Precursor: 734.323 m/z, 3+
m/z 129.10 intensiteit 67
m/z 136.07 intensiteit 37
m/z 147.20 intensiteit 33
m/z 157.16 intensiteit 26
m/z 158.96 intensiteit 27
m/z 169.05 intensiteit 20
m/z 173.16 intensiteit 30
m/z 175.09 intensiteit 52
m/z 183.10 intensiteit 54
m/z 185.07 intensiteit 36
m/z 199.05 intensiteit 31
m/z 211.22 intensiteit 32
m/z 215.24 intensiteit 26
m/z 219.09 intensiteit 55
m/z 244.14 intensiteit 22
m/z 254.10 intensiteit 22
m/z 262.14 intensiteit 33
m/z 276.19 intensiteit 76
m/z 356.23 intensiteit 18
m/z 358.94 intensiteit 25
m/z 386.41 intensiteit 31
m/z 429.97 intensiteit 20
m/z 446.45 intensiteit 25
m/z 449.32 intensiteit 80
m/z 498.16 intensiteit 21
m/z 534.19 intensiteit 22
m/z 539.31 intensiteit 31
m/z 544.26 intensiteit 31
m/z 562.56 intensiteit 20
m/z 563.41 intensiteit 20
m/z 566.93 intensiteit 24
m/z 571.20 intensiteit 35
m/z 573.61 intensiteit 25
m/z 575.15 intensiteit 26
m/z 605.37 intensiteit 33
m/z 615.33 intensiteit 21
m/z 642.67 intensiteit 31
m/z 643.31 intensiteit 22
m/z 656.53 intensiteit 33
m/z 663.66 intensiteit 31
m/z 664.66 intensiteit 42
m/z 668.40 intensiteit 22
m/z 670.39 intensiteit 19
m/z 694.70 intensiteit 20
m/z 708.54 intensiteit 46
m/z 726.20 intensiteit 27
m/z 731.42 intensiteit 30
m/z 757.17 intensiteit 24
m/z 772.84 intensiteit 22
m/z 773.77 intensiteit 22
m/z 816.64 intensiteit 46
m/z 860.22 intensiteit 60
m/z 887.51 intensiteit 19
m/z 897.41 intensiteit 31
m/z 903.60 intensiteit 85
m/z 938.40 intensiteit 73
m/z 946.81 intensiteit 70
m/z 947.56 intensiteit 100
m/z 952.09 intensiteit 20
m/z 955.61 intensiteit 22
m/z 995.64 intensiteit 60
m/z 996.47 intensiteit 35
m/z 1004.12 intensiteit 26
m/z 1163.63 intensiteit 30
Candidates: {"LPSSSSEMGSQDGS[Phospho]PLRETR": 0.98}
Formula: C84H142N27O38PS
Matched intensity: 34%
Cleavages seen: 8 of 19
Species: Mus musculus
Annotated peaks: y(1)-H2O (157.16), y(1) (175.09), a(2) (183.10), b(2) (211.22), y(2) (276.19), y(6)^2 (386.41), y(8)^2 (498.16), y(11)^2 (663.66), y(18)^3 (664.66), b(7)-H2O (670.39), y(13)-H3PO4^2 (708.54), y(13)^2 (757.17), y(14)-H3PO4^2 (772.84), y(15)-H3PO4^2 (816.64), y(17)-H3PO4^2 (903.60), y(7) (938.40), y(8) (995.64), y(8)+i (996.47)

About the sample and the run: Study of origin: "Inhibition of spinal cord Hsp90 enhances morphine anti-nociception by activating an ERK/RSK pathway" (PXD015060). Species: Mus musculus. Experimental condition: material: spinal cord lysate; extract: SDS-PAGE gel slice, in-gel trypsin digest. The instrument in this experiment was Orbitrap Fusion Lumos. Fragments were measured at unit resolution, so match them within 0.5 m/z.